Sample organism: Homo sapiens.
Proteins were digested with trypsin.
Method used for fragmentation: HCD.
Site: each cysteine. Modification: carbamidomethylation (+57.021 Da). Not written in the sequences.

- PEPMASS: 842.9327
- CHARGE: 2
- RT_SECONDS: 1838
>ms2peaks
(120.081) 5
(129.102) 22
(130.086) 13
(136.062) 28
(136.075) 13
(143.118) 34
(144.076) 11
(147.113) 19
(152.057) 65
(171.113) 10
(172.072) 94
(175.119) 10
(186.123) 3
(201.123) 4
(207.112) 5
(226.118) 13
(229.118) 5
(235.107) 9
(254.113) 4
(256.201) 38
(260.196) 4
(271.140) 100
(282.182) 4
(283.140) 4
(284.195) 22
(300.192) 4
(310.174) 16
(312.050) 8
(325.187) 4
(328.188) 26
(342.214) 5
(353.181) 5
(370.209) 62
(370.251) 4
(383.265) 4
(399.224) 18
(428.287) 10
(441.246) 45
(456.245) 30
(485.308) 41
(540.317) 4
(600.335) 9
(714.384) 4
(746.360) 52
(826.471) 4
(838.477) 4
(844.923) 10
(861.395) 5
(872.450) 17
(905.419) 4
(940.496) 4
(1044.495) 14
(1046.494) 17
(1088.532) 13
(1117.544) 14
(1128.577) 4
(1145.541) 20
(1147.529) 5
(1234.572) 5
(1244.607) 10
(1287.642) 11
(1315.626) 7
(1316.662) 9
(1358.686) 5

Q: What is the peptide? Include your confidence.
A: (carb)-QVVAVTGDGTNDGPALK, probability 99%

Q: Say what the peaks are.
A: b2 271.14, b1 172.07, b3 370.21, b4 441.25, y5 485.31, internal-VA-CO 143.12, y1-H2O 129.10, y12 1145.54, y1 147.11, y9 872.45, y11 1044.50, internal-GPA 226.12, y1-NH3 130.09, a1 144.08, y4 428.29, y13 1244.61, internal-VA 171.11, y6 600.34, b3-NH3 353.18, a3 342.21, y7 714.38, b5 540.32, internal-VT 201.12, y2 260.20, internal-PAL 282.18, b2-NH3 254.11

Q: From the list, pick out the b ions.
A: b1, b2, b3, b4 and b5.